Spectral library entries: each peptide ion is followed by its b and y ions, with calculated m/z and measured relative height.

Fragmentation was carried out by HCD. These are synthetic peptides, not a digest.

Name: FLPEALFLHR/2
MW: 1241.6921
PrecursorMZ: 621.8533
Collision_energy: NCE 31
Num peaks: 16
175.1190 7 y1
261.1598 8 b2
312.1779 5 y2
358.2125 2 b3
378.7294 1 y6^2
425.2619 7 y3
443.2507 3 y7^2
491.7771 100 y8^2
548.3191 3 y9^2
558.2922 3 b5
572.3303 19 y4
671.3763 2 b6
685.4144 14 y5
756.4515 38 y6
885.4941 21 y7
982.5469 67 y8

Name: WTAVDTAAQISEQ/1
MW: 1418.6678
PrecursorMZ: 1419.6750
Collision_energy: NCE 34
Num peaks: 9
147.0764 84 y1
288.1343 100 b2
363.1510 58 y3
476.2351 30 y4
573.2667 42 b5
674.3144 32 b6
745.3515 87 b7
816.3887 71 b8
944.4472 50 b9

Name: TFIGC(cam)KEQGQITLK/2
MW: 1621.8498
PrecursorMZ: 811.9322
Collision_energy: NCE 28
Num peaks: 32
147.1128 18 y1
249.1234 62 b2
260.1969 21 y2
361.2445 39 y3
362.2074 11 b3
419.2289 7 b4
474.3286 12 y4
522.8060 2 y9^2
575.2715 11 b10^2
579.2595 6 b5
602.3872 3 y5
602.8214 13 y10^2
631.3321 55 y11^2
659.4086 17 y6
682.3373 17 b12^2
687.8741 100 y12^2
707.3545 6 b6
738.8794 3 b13^2
761.4083 15 y13^2
787.4672 16 y7
836.3971 12 b7
916.5098 32 y8
964.4557 11 b8
1021.4772 4 b9
1044.6047 21 y9
1149.5358 9 b10
1204.6354 12 y10
1261.6569 57 y11
1262.6198 40 b11
1363.6675 11 b12
1374.7410 17 y12
1476.7516 7 b13

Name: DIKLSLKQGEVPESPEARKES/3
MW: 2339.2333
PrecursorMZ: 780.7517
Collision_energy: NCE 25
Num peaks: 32
106.0499 1 y1
229.1183 5 b2
357.2133 5 b3
408.7141 7 y7^2
452.2302 12 y8^2
470.2973 11 b4
492.2979 3 b9^2
519.2885 1 y4
556.8192 6 b10^2
557.3293 6 b5
565.2778 100 y10^2
590.3256 3 y5
606.3533 24 b11^2
614.8120 11 y11^2
654.8797 3 b12^2
670.4134 6 b6
707.8441 3 y13^2
719.4010 11 b13^2
762.9171 9 b14^2
798.5084 3 b7
816.4210 18 y7
835.9208 7 y15^2
892.4629 6 y16^2
903.4531 12 y8
935.9789 23 y17^2
983.5884 5 b9
992.5209 19 y18^2
1032.4956 5 y9
1056.5684 6 y19^2
1112.6310 5 b10
1129.5483 36 y10
1211.6995 20 b11

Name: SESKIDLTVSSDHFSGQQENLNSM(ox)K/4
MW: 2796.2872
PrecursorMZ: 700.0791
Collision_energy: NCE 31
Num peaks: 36
147.1128 23 y1
217.0819 39 b2
294.1482 23 y2
304.1139 8 b3
381.1802 40 y3
432.2089 15 b4
437.7295 12 b8^2
487.2637 6 b9^2
490.2293 6 y8^2
495.2232 80 y4
530.7797 7 b10^2
545.2930 34 b5
606.9550 5 b17^3
608.3073 53 y5
649.6412 6 b18^3
660.3199 53 b6
692.6554 5 b19^3
722.3502 100 y6
768.3490 8 y13^2
768.3644 8 b21^3
773.4039 54 b7
773.8728 17 b14^2
789.3691 5 y21^3
817.3889 28 b15^2
845.8996 32 b16^2
851.3928 56 y7
874.4517 64 b8
909.9288 70 b17^2
912.8945 20 y16^2
962.4287 24 y17^2
973.5201 16 b9
973.9581 23 b18^2
979.4513 16 y8
1038.4795 10 b19^2
1095.5009 10 b20^2
1164.5314 4 y10

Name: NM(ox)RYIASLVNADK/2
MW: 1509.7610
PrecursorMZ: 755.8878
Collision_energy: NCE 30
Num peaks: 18
147.1128 79 y1
262.1397 70 y2
333.1768 60 y3
418.1867 9 b3
447.2198 100 y4
483.2473 16 b8^2
546.2882 20 y5
581.2501 11 b4
625.3215 10 b11^2
694.3341 14 b5
765.3712 34 b6
817.4414 14 y8
965.4873 63 b8
1064.5558 58 b9
1093.5887 13 y10
1178.5986 16 b10
1249.6357 32 b11
1364.6627 48 b12

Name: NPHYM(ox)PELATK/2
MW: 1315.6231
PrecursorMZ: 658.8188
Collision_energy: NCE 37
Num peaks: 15
147.1128 87 y1
212.1030 4 b2
248.1605 100 y2
319.1976 56 y3
330.1339 5 b5^2
349.1619 26 b3
432.2816 38 y4
443.1816 5 b7^2
553.2710 23 y9^2
658.3770 82 y6
659.2606 15 b5
805.4124 14 y7
885.3560 6 b7
968.4758 15 y8
1105.5347 5 y9

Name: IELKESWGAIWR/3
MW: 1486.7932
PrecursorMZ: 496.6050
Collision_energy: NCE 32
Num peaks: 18
175.1190 27 y1
237.6448 6 y3^2
243.1339 29 b2
361.1983 37 y2
474.2823 36 y3
484.3130 2 b4
545.3195 24 y4
566.7985 29 y9^2
602.3409 100 y5
613.3555 4 b5
623.3406 14 y10^2
687.8619 13 y11^2
700.3876 6 b6
788.4202 20 y6
875.4523 49 y7
1004.4948 58 y8
1014.5255 2 b9
1132.5898 9 y9